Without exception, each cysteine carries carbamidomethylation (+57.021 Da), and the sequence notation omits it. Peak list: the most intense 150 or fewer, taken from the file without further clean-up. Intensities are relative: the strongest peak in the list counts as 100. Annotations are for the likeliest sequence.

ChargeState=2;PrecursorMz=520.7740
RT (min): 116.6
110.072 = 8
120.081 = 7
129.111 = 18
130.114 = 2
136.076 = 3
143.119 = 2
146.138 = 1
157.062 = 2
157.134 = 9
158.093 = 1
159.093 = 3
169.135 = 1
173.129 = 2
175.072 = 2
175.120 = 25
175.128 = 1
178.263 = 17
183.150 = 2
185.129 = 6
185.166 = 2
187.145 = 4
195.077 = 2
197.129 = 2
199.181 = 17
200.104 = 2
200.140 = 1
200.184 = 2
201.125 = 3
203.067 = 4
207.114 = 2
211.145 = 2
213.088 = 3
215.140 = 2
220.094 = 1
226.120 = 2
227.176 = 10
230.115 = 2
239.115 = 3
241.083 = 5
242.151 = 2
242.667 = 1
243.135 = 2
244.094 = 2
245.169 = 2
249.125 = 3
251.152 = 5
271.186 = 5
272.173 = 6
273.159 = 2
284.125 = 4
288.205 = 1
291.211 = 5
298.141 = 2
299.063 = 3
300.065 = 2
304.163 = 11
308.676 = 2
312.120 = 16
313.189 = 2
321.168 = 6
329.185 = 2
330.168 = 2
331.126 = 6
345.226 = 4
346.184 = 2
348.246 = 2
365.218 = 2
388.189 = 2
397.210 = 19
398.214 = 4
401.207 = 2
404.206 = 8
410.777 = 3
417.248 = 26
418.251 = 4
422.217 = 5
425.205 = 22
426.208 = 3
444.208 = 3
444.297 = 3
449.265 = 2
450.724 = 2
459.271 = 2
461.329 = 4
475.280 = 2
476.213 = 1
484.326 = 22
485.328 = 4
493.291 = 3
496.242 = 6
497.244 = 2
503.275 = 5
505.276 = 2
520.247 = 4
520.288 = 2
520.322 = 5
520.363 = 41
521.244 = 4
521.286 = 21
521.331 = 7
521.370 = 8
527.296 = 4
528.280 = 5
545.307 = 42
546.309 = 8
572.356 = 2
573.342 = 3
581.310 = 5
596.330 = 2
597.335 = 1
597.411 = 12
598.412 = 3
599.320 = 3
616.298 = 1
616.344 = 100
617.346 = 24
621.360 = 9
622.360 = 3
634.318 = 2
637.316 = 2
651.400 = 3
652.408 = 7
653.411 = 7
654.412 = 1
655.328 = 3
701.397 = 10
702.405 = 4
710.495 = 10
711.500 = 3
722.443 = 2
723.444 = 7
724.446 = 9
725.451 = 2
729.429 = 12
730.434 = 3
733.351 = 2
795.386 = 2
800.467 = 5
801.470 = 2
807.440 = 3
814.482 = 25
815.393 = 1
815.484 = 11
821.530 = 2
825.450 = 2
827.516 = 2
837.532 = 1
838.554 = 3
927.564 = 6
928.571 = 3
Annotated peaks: y(1) 175.120; y(2) 304.163; y(3) 417.248; y(4) 545.307; y(4)^2 273.159; y(5) 616.344; y(5)^2 308.676; y(6) 729.429; y(6)^2 365.218; y(7) 800.467; b(2) 241.083; b(3) 312.120; b(4) 425.205; b(5) 496.242; y(1)-NH3 158.093; y(4)-H2O 527.296; y(4)-NH3 528.280; y(5)-NH3 599.320; a(2) 213.088; a(3) 284.125; a(4) 397.210; internal AL-CO 157.134; internal AL 185.129; internal AQ 200.104; internal LE-CO 215.140; internal QL 242.151; internal LE 243.135; internal LAQ 313.189; a(4) 13C 398.214; y(3) 13C 418.251; b(4) 13C 426.208; b(5) 13C 497.244; y(4) 13C 546.309; y(5) 13C 617.346; y(6) 13C 730.434; y(7) 13C 801.470
Proposed peptide: (pyro)-QEALAQLER
How sure: high, 99%
Runners-up: n/a
Molecular formula: C44H73N13O16; Theoretical neutral mass: 1039.5298 Da; Precursor error: +3.5 ppm; Share of listed intensity explained: 42%; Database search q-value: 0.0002; Residues the ladder does not order: Q1-E2

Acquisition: Sampled organism(s): Rhizobium etli CFN 42. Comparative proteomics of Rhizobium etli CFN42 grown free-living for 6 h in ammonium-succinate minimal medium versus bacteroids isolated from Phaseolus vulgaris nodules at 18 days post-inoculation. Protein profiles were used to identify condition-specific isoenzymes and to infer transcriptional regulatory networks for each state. The sample: strain: CFN42; material: bacteroids from root nodules; setting: symbiosis with Phaseolus vulgaris; time: 18 days post-inoculation. Digestion enzyme: trypsin. Spectra from LTQ, fragmentation method HCD.